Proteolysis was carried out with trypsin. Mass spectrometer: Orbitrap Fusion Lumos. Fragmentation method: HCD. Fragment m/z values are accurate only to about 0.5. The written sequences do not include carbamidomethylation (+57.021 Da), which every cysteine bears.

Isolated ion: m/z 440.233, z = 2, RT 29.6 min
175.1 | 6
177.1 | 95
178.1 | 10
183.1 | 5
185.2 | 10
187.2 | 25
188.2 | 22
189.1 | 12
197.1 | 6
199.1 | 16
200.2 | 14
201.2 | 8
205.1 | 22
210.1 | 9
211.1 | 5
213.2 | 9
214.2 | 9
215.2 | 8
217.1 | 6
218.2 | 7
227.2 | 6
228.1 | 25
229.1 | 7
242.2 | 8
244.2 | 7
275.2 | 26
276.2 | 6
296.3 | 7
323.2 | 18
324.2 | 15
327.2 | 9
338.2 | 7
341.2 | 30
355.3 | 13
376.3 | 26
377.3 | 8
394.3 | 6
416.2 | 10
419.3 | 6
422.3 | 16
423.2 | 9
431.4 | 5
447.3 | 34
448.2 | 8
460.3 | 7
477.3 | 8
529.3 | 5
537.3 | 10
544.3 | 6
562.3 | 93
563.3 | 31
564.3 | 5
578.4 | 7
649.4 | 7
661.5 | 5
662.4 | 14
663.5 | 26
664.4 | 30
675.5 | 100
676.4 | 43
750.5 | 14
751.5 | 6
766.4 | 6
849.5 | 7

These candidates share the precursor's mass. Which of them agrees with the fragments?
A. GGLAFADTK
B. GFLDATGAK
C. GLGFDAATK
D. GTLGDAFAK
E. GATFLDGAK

Chosen: B (GFLDATGAK). The counts of b and y ions that match are 2 for A, 10 for B, 2 for C, 3 for D and 6 for E.

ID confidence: almost certain, 99%
Ions assigned: y7 675.5, a2 177.1, y6 562.3, y7 isotope 676.4, y5 447.3, y6 isotope 563.3, y4 376.3, y3 275.2, b2-H2O 187.2, b2 205.1, b7 662.4, y5 isotope 448.2, y4 isotope 377.3, y2 218.2, y7 2+ 338.2, y6-H2O 544.3, prec-H2O 2+ 431.4